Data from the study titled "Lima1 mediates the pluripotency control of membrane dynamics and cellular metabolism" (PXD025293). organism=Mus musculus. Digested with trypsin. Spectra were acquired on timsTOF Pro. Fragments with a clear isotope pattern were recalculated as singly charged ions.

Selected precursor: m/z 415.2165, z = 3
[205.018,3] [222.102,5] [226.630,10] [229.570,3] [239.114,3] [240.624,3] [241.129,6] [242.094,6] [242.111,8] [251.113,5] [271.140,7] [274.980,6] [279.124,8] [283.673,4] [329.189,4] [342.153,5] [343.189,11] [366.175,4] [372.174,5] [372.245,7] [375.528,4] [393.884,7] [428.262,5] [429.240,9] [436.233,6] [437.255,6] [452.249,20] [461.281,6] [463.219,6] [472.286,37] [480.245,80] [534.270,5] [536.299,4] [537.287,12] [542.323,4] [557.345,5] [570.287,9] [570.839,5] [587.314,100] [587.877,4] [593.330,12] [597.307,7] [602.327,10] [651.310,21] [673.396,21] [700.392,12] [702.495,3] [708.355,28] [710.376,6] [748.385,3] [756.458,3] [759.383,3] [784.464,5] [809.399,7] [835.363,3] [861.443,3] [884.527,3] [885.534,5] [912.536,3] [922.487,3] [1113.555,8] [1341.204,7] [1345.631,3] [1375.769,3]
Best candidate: RWHIDTIM[Oxidation]R (0.99)
Formula: C54H86N18O14S; Theoretical neutral mass: 1242.6292 Da; Precursor mass error: -1.2 ppm; Cleavages seen: 6 of 8; Protein match: AP-1 complex subunit gamma-1 (Ap1g1, P22892); Species: Mus musculus; Neutral mass: 1242.628 Da
Ions assigned: y5 at 651.31 | b2 at 343.19 | b3 at 480.25 | b3++ at 240.62 | b4 at 593.33 | b5 at 708.36 | b6 at 809.40 | b7 at 922.49 | y4-CH4SO at 472.29 | y5-CH4SO at 587.31 | y6-CH4SO at 700.39 | b3-NH3 at 463.22 | a3 at 452.25 | prec-CH4SO+++ at 393.88 | int(HID) at 366.18